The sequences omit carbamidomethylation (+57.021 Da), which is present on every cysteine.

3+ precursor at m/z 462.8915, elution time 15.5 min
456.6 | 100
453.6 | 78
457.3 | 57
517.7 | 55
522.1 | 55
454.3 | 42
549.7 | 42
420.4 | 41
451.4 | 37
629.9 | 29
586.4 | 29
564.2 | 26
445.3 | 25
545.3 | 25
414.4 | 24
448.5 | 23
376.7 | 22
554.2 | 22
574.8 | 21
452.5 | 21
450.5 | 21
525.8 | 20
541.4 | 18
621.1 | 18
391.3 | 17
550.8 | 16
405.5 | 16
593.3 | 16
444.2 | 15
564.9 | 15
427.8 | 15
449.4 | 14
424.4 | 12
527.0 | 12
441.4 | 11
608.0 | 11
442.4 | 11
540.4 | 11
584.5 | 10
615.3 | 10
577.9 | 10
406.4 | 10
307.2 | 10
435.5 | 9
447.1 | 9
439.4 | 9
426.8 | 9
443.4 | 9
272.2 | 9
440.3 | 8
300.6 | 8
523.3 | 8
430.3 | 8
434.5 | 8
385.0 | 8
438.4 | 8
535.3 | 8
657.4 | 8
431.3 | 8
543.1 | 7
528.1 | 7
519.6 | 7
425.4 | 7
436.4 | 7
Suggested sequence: GASHTLYGHGVCK, probability 0.99
Modifications: only the fixed ones
Formula: C59H91N19O18S
Theoretical neutral mass: 1385.6510 Da
Error: +1.2 ppm
Intensity explained: 21%
Bonds covered: 6 of 12
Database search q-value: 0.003
Peptide ends: one end was not made by the enzyme
Order not shown by the fragments: G1-A2, L6-Y7, G8-V11, C12-K13
Ions assigned:
mz,ion
457.3,precursor-H2O+++
517.7,y9++
454.3,b5
420.4,y11+++
629.9,y11++
586.4,y10++
307.2,y2
657.4,y6

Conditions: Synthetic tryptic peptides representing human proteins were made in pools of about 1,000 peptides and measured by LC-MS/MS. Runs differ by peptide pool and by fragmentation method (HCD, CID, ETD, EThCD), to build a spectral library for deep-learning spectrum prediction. Sample conditions: run type: standard; material: synthetic tryptic peptide pool. Instrument used: Orbitrap Fusion ETD. Fragmentation used: CID. Fragments were measured at unit resolution, so match them within 0.5 m/z. Sample: chemically synthesised peptides.